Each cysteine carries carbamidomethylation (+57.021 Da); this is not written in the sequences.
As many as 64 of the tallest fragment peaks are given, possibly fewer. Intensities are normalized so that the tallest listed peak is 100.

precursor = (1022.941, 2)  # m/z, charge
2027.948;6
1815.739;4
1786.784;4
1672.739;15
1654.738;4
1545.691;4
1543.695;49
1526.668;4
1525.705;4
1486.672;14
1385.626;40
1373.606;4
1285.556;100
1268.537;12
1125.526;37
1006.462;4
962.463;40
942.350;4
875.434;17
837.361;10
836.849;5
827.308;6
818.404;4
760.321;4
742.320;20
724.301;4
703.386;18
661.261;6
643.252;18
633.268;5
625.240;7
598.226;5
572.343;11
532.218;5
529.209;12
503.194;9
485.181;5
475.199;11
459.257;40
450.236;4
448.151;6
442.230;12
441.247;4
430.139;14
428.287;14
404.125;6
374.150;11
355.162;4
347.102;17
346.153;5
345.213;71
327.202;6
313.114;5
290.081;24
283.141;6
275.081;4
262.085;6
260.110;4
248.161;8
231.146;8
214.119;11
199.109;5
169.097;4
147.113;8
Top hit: GGVCEGTVCYSGDMLNPTK [99%]
Theoretical neutral mass: 2043.8700 Da
Explained intensity: 65%
Cleavages seen: 15 of 18
Observed mass: 2043.867 Da
Explained peaks: 147.113 y1; 199.109 PT internal; 214.119 b3; 248.161 y2; 262.085 CE-CO internal; 290.081 CE internal; 327.202 y3-H2O; 345.213 y3; 346.153 a4; 347.102 CEG internal; 374.150 b4; 441.247 y4-H2O; 442.230 y4-NH3; 448.151 CEGT internal; 459.257 y4; 475.199 a5; 485.181 b5-H2O; 503.194 b5; 572.343 y5; 633.268 a7; 643.252 b7-H2O; 661.261 b7; 703.386 y6; 742.320 b8-H2O; 818.404 y7; 875.434 y8; 962.463 y9; 1125.526 y10; 1268.537 y11-NH3; 1285.556 y11

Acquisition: Taxonomy: Sordaria macrospora. Recorded for this sample: material: mycelium; medium: Sordaria Westergaard's medium with 50 nM biotin and 40 mg/L arginine; time: 4 days growth; treatment: biotin boost 10 µM, 30 min; extract: biotin affinity purification (Strep-Tactin). Proteins were digested with trypsin. Instrument | Q Exactive HF. Fragment m/z values are singly charged equivalents where a charge could be assigned, and as recorded otherwise.